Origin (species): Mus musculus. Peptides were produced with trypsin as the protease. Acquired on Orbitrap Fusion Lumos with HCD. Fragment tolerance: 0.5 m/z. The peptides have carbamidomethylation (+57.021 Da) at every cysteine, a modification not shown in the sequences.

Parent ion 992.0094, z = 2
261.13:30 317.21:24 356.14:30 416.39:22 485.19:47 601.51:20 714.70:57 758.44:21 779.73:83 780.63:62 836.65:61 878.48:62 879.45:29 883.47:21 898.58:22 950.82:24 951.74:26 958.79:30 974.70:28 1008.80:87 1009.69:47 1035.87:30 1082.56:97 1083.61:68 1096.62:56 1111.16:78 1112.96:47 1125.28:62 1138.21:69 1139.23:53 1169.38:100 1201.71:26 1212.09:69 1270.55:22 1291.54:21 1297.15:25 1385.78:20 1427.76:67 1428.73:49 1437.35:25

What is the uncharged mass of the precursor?
The value is 1982.004 Da, the product of (m/z − 1.00728) and 2.

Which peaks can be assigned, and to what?
317.21  y3 +GLK
416.39  y4 +V
898.58  y9
1082.56  y11 +PS
1270.55  y13 +TS
1385.78  y14 +D
356.14  b3 +(-17.03)-QLM
485.19  b4 +E
883.47  b8-H2O
1083.61  y11 13C

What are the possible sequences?
(-17.03)-QLMELDTSPSPSAQVVGLK, probability 99%

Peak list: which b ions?
b3 and b4.

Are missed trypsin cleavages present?
There are none.

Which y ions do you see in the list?
y3, y4, y9, y11, y13 and y14.